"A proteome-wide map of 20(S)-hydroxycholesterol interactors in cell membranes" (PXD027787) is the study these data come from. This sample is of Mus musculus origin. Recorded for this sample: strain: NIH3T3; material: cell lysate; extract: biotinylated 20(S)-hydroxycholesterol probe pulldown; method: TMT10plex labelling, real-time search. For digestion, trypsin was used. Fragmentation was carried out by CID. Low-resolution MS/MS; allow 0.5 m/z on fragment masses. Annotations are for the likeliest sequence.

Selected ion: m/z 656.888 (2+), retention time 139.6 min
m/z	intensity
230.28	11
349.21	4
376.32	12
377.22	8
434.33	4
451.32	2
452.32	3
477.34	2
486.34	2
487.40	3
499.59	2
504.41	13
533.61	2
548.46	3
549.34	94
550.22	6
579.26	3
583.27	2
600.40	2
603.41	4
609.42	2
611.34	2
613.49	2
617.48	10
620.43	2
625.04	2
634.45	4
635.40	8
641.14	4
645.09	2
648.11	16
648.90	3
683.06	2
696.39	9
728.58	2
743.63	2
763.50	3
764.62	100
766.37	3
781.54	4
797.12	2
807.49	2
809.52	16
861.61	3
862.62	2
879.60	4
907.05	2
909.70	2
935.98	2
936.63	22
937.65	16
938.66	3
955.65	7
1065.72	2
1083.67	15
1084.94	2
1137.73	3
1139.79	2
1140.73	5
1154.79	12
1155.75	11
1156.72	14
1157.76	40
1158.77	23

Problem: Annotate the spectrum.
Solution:
376.32 → y1
434.33 → b2
487.40 → y2-NH3
504.41 → y2
549.34 → b3
550.22 → b3 isotope
617.48 → y3
648.11 → p-H2O^2
696.39 → b4
764.62 → y4
781.54 → a5
809.52 → b5
861.61 → y5-H2O
879.60 → y5
936.63 → y6

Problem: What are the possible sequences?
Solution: [TMT6plex]-FGDFIQK[TMT6plex] (confidence 99%)

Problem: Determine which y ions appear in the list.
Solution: y1, y2, y3, y4, y5 and y6.

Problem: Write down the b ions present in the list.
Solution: b2, b3, b4 and b5.

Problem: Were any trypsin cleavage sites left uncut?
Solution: No.

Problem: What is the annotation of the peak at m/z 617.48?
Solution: The peak at m/z 617.48 is assigned to y3, which represents the last 3 residues (IQK), charge 1+.